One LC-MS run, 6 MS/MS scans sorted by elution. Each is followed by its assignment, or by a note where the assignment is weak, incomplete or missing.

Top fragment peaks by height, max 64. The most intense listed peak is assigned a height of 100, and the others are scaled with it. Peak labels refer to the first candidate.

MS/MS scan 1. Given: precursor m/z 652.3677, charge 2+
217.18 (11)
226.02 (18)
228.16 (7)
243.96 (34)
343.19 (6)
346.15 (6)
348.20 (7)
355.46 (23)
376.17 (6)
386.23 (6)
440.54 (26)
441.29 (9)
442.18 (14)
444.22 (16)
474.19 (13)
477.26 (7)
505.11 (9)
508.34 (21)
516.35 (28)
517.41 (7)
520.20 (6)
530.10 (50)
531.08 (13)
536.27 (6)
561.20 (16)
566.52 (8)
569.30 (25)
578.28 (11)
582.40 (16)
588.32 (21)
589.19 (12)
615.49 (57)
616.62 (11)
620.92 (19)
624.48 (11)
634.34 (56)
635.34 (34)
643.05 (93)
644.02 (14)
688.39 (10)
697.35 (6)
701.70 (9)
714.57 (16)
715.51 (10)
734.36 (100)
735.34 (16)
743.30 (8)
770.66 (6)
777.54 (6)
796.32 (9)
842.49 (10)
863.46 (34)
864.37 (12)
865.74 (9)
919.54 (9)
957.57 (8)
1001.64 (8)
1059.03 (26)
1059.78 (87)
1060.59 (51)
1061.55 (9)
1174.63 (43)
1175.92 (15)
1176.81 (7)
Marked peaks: 217.18 [a2] | 228.16 [b2-NH3] | 346.15 [b3] | 516.35 [y4] | 517.41 [y4 isotope] | 530.10 [y9 2+] | 615.49 [y5] | 616.62 [y5 isotope] | 643.05 [precursor-H2O 2+] | 688.39 [b6] | 714.57 [y6] | 770.66 [b7-NH3] | 842.49 [y7] | 957.57 [y8]
Proposed sequence: MITDKVVVQNR selected as M+1 (99%)
Modified residues: none; Share of listed intensity explained: 25%; Cleavages seen: 6 of 10; Precursor neutral mass: 1302.721 Da (M+1 peak)

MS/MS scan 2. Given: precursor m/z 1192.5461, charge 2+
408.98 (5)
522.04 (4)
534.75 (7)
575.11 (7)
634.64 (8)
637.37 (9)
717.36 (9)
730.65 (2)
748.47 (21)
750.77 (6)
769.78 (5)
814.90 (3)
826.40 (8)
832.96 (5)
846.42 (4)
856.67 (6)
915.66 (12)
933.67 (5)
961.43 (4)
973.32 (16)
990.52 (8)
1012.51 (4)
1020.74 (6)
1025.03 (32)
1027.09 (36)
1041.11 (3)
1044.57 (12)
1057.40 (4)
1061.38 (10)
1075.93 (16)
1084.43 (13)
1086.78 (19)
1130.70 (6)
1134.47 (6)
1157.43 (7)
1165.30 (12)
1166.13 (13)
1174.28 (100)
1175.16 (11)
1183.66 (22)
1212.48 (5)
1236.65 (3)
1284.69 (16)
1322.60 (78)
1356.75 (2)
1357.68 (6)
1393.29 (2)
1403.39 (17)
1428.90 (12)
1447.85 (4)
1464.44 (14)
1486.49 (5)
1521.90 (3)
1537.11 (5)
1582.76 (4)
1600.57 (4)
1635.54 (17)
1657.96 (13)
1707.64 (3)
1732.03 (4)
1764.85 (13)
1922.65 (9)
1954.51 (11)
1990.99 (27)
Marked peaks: 522.04 [y4] | 748.47 [y6] | 933.67 [y19 2+] | 973.32 [b12-NH3 or y8-NH3] | 990.52 [y8 or b12] | 1041.11 [y22 2+] | 1044.57 [b13-NH3] | 1061.38 [b13] | 1084.43 [y23 2+] | 1134.47 [y10] | 1322.60 [y12] | 1464.44 [y14] | 1635.54 [b19] | 1707.64 [y17] | 1764.85 [y18] | 1922.65 [y20] | 1990.99 [b22-H2O]
Proposed sequence: QSSASGTGATAAASTGSQNPEFEAR selected as M+1 (99%)
Modified residues: none; Share of listed intensity explained: 34%; Cleavages seen: 11 of 24; Precursor neutral mass: 2383.078 Da (M+1 peak)

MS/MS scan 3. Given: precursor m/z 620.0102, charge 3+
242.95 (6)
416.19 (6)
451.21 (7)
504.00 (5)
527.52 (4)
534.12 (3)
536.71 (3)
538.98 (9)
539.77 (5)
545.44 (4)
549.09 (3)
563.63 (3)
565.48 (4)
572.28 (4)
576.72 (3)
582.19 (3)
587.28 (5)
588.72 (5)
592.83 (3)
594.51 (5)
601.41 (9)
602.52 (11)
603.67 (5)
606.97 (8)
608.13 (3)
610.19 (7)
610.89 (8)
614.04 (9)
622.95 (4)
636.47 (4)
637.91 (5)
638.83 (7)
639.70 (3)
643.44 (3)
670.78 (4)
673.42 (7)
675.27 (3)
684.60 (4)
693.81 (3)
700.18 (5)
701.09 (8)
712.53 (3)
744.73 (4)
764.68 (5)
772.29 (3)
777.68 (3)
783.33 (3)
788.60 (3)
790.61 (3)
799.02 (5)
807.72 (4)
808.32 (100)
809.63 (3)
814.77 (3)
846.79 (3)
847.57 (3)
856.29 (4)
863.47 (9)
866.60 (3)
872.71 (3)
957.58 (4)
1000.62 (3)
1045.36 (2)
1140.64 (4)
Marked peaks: 242.95 [b2] | 416.19 [y3] | 538.98 [y14 3+] | 545.44 [y4] | 587.28 [b5] | 592.83 [b10 2+] | 614.04 [precursor-H2O 3+] | 673.42 [y6] | 772.29 [y7] | 808.32 [y14 2+] | 863.47 [y15-H2O 2+]
Proposed sequence: IESEQQLEKVGAELRK selected as M+1 (95%)
Modified residues: none; Share of listed intensity explained: 41%; Cleavages seen: 6 of 15; Precursor neutral mass: 1857.009 Da (M+1 peak)

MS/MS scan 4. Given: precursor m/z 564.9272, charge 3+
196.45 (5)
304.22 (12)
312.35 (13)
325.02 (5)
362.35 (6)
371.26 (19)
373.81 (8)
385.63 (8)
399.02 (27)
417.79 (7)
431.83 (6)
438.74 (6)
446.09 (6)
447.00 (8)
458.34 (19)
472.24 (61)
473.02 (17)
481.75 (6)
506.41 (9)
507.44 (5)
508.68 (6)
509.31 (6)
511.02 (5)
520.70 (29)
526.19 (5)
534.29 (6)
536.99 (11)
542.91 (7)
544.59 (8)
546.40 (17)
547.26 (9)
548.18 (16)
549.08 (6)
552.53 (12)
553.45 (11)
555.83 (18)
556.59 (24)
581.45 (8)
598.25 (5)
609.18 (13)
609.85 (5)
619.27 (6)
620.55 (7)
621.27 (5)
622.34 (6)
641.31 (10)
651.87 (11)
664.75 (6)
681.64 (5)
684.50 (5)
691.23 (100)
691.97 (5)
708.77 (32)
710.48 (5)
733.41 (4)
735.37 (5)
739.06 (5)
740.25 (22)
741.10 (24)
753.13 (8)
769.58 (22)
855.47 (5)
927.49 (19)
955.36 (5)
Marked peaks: -
Proposed sequence: no reliable match
Precursor neutral mass: 1691.760 Da

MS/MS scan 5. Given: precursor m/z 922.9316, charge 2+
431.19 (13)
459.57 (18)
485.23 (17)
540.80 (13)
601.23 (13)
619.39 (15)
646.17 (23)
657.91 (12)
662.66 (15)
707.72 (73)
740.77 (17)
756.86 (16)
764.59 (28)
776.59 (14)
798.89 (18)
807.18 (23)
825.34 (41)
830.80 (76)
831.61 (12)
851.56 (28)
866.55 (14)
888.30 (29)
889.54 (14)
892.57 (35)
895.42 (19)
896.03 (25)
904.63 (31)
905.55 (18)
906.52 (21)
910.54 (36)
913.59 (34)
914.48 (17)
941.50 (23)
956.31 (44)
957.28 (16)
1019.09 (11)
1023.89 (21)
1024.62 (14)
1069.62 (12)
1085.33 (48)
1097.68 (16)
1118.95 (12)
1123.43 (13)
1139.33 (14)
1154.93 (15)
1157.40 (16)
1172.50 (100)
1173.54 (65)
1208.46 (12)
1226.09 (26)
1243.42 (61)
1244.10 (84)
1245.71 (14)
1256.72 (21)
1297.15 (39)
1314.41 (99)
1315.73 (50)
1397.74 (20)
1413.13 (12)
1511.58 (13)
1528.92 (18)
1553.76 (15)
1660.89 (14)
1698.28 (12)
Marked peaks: 431.19 [b4] | 601.23 [b6] | 657.91 [y12 2+] | 707.72 [y13 2+] | 807.18 [y7-H2O] | 825.34 [y7] | 830.80 [y15 2+] | 888.30 [b9] | 913.59 [precursor-H2O 2+] | 956.31 [y8] | 957.28 [y8 isotope] | 1085.33 [y9] | 1172.50 [y10] | 1173.54 [y10 isotope] | 1243.42 [y11] | 1314.41 [y12] | 1511.58 [y14-NH3]
Proposed sequence: LAMDVAASEMYNKESGK selected as M+1 (99%)
Modified residues: none; Share of listed intensity explained: 44%; Cleavages seen: 8 of 16; Precursor neutral mass: 1843.849 Da (M+1 peak)

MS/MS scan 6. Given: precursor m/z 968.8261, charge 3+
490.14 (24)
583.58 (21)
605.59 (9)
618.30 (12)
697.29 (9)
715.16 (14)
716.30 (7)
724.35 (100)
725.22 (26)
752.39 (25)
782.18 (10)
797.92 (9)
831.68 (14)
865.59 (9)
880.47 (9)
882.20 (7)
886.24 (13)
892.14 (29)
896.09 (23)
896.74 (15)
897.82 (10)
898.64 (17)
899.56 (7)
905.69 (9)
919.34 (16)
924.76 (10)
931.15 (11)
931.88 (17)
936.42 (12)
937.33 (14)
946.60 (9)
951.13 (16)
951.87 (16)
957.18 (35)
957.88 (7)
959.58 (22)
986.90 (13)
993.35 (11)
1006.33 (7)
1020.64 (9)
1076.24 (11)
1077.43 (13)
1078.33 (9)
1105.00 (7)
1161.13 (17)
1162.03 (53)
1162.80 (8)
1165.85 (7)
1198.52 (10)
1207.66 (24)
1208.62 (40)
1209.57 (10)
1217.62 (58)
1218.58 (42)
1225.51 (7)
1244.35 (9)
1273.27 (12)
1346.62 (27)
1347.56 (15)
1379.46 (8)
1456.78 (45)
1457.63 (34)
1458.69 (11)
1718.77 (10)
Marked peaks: 490.14 [y4] | 583.58 [b5] | 618.30 [y10 2+] | 697.29 [b6] | 724.35 [y12 2+] | 752.39 [y6] | 782.18 [y13 2+] | 831.68 [y14 2+] | 865.59 [y7] | 886.24 [b23 3+] | 892.14 [b16 2+] | 896.09 [y15 2+] | 931.15 [y24 3+] | 993.35 [y8] | 1161.13 [y20 2+] | 1207.66 [b21 2+] | 1208.62 [y21-H2O 2+] | 1217.62 [y21 2+] | 1225.51 [b11-NH3] | 1346.62 [y23 2+] | 1379.46 [b24 2+] | 1456.78 [b13] | 1457.63 [b13 isotope]
Proposed sequence: IVEKINSTLDEVDPDNKQIFDQNTK selected as M+1 (85%); anything else (15%)
Modified residues: none; Share of listed intensity explained: 50%; Cleavages seen: 17 of 24; Precursor neutral mass: 2903.456 Da (M+1 peak)

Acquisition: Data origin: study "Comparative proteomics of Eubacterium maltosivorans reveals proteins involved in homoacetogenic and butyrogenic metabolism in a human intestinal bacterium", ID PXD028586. The sample analysed here came from Eubacterium maltosivorans. Recorded for this sample: material: cells; time: late exponential phase. Digestion was done with trypsin. How were the spectra acquired? On LTQ Orbitrap, using CID. Fragment tolerance: 0.5 m/z.